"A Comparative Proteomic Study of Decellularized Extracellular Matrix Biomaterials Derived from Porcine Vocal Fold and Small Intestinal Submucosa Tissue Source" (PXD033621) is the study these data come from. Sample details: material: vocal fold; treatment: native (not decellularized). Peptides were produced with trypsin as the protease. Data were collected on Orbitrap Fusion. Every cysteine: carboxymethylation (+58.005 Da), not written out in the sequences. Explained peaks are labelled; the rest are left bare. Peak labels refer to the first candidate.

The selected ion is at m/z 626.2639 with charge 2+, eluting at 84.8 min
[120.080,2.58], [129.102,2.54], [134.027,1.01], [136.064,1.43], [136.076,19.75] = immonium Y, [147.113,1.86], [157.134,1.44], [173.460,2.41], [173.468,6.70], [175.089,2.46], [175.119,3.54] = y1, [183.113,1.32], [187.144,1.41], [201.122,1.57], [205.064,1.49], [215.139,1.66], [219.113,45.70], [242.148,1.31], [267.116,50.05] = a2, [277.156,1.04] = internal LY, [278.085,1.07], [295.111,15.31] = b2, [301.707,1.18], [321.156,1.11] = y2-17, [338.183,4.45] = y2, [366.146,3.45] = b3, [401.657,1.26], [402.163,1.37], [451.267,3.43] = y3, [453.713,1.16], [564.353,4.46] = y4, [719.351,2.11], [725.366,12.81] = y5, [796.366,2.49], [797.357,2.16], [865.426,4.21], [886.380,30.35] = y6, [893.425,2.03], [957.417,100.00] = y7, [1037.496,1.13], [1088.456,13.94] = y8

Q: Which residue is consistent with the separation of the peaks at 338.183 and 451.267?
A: The two peaks differ by 113.084; this matches leucine or isoleucine (L/I), residue mass 113.084.

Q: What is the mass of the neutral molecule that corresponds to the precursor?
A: 1250.513 Da, calculated as (m/z − 1.00728) × 2.

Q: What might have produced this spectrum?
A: YMACCLLYR
Chance of being right: 0.99

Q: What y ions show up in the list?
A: y1, y2, y3, y4, y5, y6, y7 and y8.

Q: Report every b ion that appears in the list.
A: b2 and b3.